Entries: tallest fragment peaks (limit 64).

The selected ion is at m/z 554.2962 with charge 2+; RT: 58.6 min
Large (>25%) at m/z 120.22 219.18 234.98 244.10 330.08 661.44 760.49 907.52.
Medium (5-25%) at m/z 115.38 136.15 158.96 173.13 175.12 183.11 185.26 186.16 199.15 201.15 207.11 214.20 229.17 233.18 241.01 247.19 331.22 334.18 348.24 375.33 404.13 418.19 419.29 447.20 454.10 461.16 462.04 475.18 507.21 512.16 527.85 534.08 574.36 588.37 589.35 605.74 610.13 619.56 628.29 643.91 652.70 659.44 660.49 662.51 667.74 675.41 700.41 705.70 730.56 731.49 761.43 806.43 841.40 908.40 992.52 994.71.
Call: ISFVSLGC[+57.0215]PK, 99%
PTMs: carbamidomethylation on C8 | Calculated monoisotopic mass: 1106.5794 Da | Precursor mass error: -1.4 ppm | Cleavages seen: 7 of 9 | Taxon: Methylorubrum extorquens | Observed mass: 1106.578 Da | Order not fixed by the main ion series: I1-S2, P9-K10
Peak labels:
244.10	y2
404.13	y3
461.16	y4
574.36	y5
661.44	y6
760.49	y7
907.52	y8
201.15	b2
348.24	b3
447.20	b4
183.11	b2-H2O
330.08	b3-H2O
173.13	a2
419.29	a4
120.22	immonium F
462.04	y4 isotope
662.51	y6 isotope
761.43	y7 isotope
908.40	y8 isotope

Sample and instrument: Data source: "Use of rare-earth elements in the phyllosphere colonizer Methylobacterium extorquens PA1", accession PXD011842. This sample is of Methylorubrum extorquens PA1 origin. Sample details: strain: PA1; material: bacterial cells. Protease used: trypsin. Mass spectrometer: Orbitrap Fusion. Fragmentation method: HCD. Low-resolution MS/MS; allow 0.5 m/z on fragment masses.